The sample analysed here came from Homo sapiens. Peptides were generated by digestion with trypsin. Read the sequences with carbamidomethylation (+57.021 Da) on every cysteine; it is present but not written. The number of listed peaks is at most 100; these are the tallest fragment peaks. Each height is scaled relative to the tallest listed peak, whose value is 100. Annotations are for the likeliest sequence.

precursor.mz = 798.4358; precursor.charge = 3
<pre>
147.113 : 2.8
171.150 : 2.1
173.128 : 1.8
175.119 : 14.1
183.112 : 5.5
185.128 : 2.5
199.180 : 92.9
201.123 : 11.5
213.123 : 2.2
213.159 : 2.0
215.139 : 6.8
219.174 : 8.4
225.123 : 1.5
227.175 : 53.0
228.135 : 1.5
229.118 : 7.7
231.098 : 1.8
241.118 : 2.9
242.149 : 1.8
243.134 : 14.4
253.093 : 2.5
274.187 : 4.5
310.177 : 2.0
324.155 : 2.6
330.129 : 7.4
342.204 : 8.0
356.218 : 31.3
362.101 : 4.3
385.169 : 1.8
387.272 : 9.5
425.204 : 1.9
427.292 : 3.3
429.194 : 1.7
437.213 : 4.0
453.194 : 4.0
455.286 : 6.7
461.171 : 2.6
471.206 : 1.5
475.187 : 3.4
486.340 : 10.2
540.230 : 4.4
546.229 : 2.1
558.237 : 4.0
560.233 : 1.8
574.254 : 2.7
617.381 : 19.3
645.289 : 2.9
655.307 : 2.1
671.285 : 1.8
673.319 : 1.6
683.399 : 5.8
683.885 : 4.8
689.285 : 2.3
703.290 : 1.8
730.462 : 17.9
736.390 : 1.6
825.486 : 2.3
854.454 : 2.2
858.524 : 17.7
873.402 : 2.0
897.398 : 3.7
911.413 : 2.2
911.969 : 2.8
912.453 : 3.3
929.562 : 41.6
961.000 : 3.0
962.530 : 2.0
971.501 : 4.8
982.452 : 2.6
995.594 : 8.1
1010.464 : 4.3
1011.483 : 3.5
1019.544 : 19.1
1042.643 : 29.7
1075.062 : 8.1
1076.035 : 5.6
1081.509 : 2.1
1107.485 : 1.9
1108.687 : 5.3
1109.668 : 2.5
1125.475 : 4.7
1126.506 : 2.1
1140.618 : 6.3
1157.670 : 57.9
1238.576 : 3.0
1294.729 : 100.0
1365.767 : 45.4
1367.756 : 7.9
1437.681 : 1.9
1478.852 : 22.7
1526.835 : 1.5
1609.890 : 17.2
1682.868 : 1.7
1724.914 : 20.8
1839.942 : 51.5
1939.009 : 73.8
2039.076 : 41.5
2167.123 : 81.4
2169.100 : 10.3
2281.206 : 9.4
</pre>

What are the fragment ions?
1294.729 [y11], 199.180 [a2], 2167.123 [y19], 1939.009 [y17], 1157.670 [y10], 227.175 [b2], 1839.942 [y16], 1365.767 [y12], 929.562 [y8], 356.218 [b3], 1042.643 [y9], 1478.852 [y13], 1724.914 [y15], 617.381 [y5], 1019.544 [y18++], 730.462 [y6], 858.524 [y7], 1609.890 [y14], 243.134 [int(LE)], 175.119 [y1], 201.123 [int(EV-CO)], 486.340 [y4], 387.272 [y3], 1075.062 [y19-H2O++], 342.204 [int(LEV)], 229.118 [int(EV)], 330.129 [int(VDD)], 215.139 [int(LE-CO)], 455.286 [b4], 1140.618 [y20++], 274.187 [y2], 362.101 [int(DDM)], 437.213 [int(LAHD)], 475.187 [int(DDML)], 427.292 [a4], 961.000 [y17-H2O++], 911.969 [y16-NH3++], 461.171 [int(VDDM)], 185.128 [int(LA)], 253.093 [int(HD)], 854.454 [y15-NH3++], 213.159 [int(VL)], 242.149 [int(QL)], 225.123 [int(LE-H2O)]

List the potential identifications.
LLEVVDDMLAHDIAQLMVLVR
Conf.: very high, 99%

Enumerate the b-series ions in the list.
b2, b3 and b4.

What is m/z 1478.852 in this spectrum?
m/z: 1478.852 | Ion: y13 | Description: the last 13 residues (LAHDIAQLMVLVR), charge 1+

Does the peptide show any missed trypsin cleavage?
No missed cleavages.